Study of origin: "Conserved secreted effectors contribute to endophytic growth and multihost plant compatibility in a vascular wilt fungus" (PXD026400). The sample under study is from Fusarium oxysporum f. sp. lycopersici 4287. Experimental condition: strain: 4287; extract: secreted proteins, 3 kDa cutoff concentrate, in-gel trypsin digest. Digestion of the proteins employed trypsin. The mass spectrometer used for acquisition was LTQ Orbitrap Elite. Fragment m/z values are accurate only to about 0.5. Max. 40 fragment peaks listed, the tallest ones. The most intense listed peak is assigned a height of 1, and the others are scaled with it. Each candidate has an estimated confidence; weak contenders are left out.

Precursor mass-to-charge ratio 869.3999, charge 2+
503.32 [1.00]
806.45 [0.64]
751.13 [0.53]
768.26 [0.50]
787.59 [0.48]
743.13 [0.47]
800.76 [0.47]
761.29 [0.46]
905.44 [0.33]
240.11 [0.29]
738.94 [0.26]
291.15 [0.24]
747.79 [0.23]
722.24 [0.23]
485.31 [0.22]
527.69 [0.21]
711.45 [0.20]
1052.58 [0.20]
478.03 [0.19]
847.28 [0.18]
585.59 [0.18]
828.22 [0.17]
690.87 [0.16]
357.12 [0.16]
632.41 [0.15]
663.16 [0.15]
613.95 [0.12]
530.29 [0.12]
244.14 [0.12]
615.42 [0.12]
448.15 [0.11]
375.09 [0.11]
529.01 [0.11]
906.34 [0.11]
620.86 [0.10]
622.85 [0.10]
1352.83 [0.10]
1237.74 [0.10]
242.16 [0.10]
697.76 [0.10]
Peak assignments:
  291.15 y3+
  503.32 y5+
  632.41 y6+
  806.45 y8+
  905.44 y9+
  1052.58 y10+
  1237.74 y12+
  1352.83 y13+
  485.31 y5-H2O+
  615.42 y6-NH3+
  240.11 b3-H2O+
  530.29 a6+
  906.34 y9+ M+1
Best candidate: GSLQDGQFVSSEPDGSK 99%
Monoisotopic mass: 1736.7853 Da; Precursor mass error: -0.0 ppm; Matched intensity: 37%; Backbone bonds with an ion: 8 of 16; Taxon: Fusarium oxysporum; Stretches of unproven order: G1-Q4, G6-Q7, P13-D14, G15-K17